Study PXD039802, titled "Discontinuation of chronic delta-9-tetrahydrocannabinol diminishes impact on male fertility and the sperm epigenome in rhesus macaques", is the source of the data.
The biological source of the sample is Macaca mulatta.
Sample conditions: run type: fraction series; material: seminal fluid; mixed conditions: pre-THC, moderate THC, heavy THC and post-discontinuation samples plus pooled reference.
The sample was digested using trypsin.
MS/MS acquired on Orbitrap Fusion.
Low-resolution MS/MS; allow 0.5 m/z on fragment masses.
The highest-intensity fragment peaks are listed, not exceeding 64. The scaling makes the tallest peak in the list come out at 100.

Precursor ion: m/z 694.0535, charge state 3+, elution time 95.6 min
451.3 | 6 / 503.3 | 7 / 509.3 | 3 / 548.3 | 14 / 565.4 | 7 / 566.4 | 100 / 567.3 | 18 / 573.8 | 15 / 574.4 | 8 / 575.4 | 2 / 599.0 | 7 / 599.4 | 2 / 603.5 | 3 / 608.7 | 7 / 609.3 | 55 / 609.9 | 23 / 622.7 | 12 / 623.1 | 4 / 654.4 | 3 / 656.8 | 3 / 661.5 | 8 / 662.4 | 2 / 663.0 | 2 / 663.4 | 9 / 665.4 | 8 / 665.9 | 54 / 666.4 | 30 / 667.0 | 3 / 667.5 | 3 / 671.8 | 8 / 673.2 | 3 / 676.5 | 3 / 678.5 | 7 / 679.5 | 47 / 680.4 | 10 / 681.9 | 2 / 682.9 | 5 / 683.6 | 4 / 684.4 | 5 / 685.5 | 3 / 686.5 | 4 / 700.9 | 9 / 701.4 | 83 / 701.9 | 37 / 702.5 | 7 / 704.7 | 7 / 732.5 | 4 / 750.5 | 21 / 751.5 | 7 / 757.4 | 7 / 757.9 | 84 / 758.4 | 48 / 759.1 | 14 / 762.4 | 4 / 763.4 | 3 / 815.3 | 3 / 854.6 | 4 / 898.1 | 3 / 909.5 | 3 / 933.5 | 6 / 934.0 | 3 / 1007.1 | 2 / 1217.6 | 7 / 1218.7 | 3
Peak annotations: {"451.3": "y1 +K[+304.2071]", "566.4": "y2 +N[+0.9840]", "679.5": "y3 +L", "750.5": "y4 +A", "671.8": "y9^2+", "854.6": "b5", "573.8": "b7^2+ +YE", "1217.6": "b8 +A", "609.3": "b8^2+", "665.9": "b9^2+ +I", "701.4": "b10^2+ +A", "757.9": "b11^2+ +L", "661.5": "y3-18", "732.5": "y4-18", "548.3": "a3 or y2-18", "567.3": "y2 isotope", "662.4": "y3-18 isotope", "680.4": "y3 isotope", "751.5": "y4 isotope", "1218.7": "b8 isotope"}
Suggested sequence: [+304.2071]-GTIYDYEAIALN[+0.9840]K[+304.2071]
Estimated probability: 99%
Other contenders: none in contention
Theoretical neutral mass: 2079.1385 Da | Precursor error: +0.1 ppm | Intensity explained: 62% | Bond coverage: 8 of 12 | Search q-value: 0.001 | Order not fixed by the main ion series: G1-Y4, Y6-E7